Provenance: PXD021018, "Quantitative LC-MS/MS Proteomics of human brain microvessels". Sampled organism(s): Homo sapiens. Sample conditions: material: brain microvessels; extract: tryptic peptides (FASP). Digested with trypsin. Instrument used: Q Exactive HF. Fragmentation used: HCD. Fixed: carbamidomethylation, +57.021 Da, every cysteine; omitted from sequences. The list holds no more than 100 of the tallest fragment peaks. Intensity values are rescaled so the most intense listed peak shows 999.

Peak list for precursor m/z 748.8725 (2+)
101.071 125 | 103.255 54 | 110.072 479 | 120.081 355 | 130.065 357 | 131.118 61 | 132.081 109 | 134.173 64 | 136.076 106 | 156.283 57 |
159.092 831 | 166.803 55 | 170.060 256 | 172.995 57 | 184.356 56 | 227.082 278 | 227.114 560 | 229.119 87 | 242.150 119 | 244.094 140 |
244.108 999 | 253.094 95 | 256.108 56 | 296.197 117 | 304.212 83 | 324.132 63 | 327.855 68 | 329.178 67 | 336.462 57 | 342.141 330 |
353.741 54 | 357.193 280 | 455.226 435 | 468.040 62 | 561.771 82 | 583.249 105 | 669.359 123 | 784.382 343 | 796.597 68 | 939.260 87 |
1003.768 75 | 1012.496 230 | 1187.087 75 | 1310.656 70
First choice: WGLQDIDTIIDHA 0.99
Calculated monoisotopic mass: 1495.7307 Da; Precursor mass error: -0.2 ppm; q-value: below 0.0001; Protein: Rab3 GTPase-activating protein non-catalytic subunit (RAB3GAP2, Q9H2M9); Species: Homo sapiens; Precursor neutral mass: 1495.730 Da; Termini: one end was not made by the enzyme; Order not fixed by the main ion series: D5-I6, T8-I9, H12-A13
What each peak is: [(101.071, "Q immonium"), (110.072, "H immonium"), (159.092, "W immonium"), (227.114, "y2"), (229.119, "internal DI"), (242.150, "internal LQ"), (244.094, "internal QD"), (244.108, "b2"), (253.094, "internal DH"), (324.132, "y3-H2O"), (342.141, "y3"), (357.193, "b3"), (455.226, "y4"), (561.771, "y10-H2O²⁺"), (583.249, "b5-NH3"), (669.359, "y6"), (784.382, "y7"), (1012.496, "y9"), (1310.656, "y12")]